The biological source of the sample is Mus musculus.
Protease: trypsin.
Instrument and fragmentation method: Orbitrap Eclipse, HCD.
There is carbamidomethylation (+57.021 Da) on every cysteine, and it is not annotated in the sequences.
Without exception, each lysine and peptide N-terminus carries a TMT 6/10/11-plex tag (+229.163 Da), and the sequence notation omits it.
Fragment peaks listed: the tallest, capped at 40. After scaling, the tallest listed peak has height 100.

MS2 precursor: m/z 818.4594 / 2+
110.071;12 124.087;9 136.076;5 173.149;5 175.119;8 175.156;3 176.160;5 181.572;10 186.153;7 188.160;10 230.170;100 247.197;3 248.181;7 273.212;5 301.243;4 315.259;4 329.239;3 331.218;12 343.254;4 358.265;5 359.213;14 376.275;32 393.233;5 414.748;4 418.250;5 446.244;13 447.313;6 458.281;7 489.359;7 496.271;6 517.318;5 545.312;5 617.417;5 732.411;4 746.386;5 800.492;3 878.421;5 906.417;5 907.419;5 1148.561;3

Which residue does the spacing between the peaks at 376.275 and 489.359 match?
Subtraction gives 113.084, which matches the residue mass of leucine or isoleucine (L/I) (113.084).

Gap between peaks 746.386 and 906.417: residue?
The match is cysteine (C) with carbamidomethylation: gap 160.031, residue mass 160.031.

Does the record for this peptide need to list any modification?
None.

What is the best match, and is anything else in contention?
ESVSNCIQLK - 0.99

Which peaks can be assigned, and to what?
230.17	whole tag
331.22	a1
358.27	y1-H2O
359.21	b1
376.28	y1
418.25	a2
446.24	b2
489.36	y2
517.32	a3
545.31	b3
617.42	y3
746.39	b5
878.42	a6
906.42	b6
907.42	b6 13C

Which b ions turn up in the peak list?
b1, b2, b3, b5 and b6.

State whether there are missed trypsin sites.
Missed sites: 0.

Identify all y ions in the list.
y1, y2 and y3.